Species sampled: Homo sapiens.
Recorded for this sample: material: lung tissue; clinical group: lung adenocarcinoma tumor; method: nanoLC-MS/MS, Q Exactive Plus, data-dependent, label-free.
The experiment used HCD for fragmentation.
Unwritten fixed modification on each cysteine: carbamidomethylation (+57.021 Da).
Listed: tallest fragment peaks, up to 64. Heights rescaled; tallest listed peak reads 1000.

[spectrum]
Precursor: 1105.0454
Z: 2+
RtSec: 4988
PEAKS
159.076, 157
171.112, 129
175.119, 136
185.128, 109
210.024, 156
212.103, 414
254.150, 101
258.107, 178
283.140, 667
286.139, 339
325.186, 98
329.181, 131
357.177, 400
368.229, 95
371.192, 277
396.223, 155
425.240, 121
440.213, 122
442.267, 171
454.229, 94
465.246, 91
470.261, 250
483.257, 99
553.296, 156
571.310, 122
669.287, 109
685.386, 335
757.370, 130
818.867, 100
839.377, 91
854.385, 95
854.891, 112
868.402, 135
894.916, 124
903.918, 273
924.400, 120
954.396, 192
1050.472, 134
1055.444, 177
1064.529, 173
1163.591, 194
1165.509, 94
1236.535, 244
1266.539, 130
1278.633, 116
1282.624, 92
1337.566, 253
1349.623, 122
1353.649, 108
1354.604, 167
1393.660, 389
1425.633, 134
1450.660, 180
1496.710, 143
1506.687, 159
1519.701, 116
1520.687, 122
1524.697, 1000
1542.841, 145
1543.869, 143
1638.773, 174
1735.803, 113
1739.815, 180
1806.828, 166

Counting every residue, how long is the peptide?
22 residues long.

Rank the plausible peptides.
VADALTN[+0.9840]AVAHVDDMPNALSAL
Posterior probability: 99%
Other contenders: none in contention

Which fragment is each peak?
internal SA = 159.08, b2+ = 171.11, y2-H2O+ = 185.13, internal PN = 212.10, internal ADA = 258.11, internal PNA = 283.14, b3+ = 286.14, a4+ = 329.18, b4+ = 357.18, internal ADAL = 371.19, internal PNAL = 396.22, a5+ = 442.27, b5+ = 470.26, internal PNALS = 483.26, b6-H2O+ = 553.30, b6+ = 571.31, y7+ = 685.39, b8+ = 757.37, b17++ = 868.40, b18-H2O++ = 894.92, b18++ = 903.92, b11+ = 1064.53, b12+ = 1163.59, b13+ = 1278.63, y12+ = 1282.62, y13+ = 1353.65, b14+ = 1393.66, a15+ = 1496.71, b15-H2O+ = 1506.69, b15+ = 1524.70, y16+ = 1638.77, b17+ = 1735.80, y17+ = 1739.82, b18+ = 1806.83

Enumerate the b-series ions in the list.
b2, b3, b4, b5, b6, b8, b11, b12, b13, b14, b15, b17 and b18.